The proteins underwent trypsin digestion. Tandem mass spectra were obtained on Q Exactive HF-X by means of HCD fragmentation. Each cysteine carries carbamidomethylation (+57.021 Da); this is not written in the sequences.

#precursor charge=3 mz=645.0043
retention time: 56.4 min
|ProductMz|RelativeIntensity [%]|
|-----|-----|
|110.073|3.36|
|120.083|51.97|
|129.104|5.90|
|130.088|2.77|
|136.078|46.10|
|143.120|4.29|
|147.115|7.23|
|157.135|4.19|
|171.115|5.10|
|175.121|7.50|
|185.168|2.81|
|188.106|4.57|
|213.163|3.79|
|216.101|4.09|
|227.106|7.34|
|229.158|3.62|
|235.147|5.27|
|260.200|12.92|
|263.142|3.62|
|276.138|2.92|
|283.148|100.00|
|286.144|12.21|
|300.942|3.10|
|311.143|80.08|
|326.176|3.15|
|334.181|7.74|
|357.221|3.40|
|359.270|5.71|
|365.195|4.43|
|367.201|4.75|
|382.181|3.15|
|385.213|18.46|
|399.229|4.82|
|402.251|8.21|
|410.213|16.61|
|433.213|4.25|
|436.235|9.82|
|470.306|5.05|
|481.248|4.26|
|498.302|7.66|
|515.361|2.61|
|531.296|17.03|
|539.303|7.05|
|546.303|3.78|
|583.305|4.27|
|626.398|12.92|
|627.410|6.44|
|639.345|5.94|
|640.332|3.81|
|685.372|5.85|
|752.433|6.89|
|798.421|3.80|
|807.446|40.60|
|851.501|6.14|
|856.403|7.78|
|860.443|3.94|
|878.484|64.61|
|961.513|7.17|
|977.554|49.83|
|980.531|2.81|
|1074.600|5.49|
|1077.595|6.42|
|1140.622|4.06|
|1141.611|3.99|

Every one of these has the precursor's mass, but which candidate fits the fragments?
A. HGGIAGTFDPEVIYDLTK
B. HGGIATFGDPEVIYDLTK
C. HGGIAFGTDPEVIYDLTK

Option C: HGGIAFGTDPEVIYDLTK. How many b and y ions does each candidate match? 10 for A, 10 for B and 12 for C.

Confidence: almost certain, 98%
Annotated peaks: 283.148 is b6-H2O++, 120.083 is imm F, 136.078 is imm Y, 436.235 is b5, 856.403 is b9, 147.115 is y1, 539.303 is y9++, 752.433 is y6, 1077.595 is y9, 851.501 is y7, 639.345 is y5, 129.104 is y1-H2O, 365.195 is b4, 583.305 is b6, 640.332 is b7, 110.073 is imm H, 326.176 is internal-PEV, 276.138 is internal-AFG, 980.531 is y8, 130.088 is y1-NH3